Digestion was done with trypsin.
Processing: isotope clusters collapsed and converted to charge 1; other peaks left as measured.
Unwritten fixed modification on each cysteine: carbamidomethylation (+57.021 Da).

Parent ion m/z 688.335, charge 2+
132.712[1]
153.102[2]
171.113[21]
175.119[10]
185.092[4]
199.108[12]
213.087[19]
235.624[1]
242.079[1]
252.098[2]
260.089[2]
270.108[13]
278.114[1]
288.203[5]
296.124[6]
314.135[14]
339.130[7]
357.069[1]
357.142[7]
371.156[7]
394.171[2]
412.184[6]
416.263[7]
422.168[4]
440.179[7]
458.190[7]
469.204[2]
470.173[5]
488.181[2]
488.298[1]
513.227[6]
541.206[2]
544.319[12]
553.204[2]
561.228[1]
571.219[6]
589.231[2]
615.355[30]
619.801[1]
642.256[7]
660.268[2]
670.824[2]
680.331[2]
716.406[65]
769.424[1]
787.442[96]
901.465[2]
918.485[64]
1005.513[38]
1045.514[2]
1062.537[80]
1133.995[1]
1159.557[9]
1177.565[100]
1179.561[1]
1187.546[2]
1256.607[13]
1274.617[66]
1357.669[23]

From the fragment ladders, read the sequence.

Given a precursor m/z of 688.335 and a charge of 2+, the neutral mass equals 1374.655 Da.

y series, read from the C-terminus, starting from water plus a proton (19.018):
y1 175.119: +156.101 = R
y2 288.203: +113.084 = L/I
y3 416.263: +128.060 = Q
y4 544.319: +128.056 = Q
y5 615.355: +71.036 = A
y6 716.406: +101.051 = T
y7 787.442: +71.036 = A
y8 918.485: +131.043 = M
y9 1005.513: +87.028 = S
y10 1062.537: +57.024 = G
y11 1177.565: +115.028 = D
y12 1274.617: +97.052 = P
MH+ minus the last y ion: 101.05 = T

In the b series, reading runs from the N-terminus and begins at a proton (1.007):
b2 199.108: +198.101 = a mass that would fit P + T
b3 314.135: +115.027 = D
b4 371.156: +57.021 = G
b5 458.190: +87.034 = S
b6 589.231: +131.041 = M
b7 660.268: +71.037 = A

The peptide matched here is TPDGSMATAQQLR; its mass is calculated as 1374.656 Da. The steps do not tell L from I, so the letters chosen there are not shown by the ladders.

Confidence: 99%
Explained peaks: 171.113: a2, 175.119: y1, 185.092: PD-CO internal, 199.108: b2, 213.087: PD internal, 242.079: DGS-H2O internal, 260.089: DGS internal, 270.108: PDG internal, 288.203: y2, 296.124: b3-H2O, 314.135: b3, 357.142: PDGS internal, 371.156: b4, 416.263: y3, 440.179: b5-H2O, 458.190: b5, 488.181: PDGSM internal, 544.319: y4, 571.219: b6-H2O, 589.231: b6, 615.355: y5, 642.256: b7-H2O, 660.268: b7, 716.406: y6, 787.442: y7, 901.465: y8-NH3, 918.485: y8, 1005.513: y9, 1045.514: y10-NH3, 1062.537: y10, 1159.557: y11-H2O, 1177.565: y11, 1256.607: y12-H2O, 1274.617: y12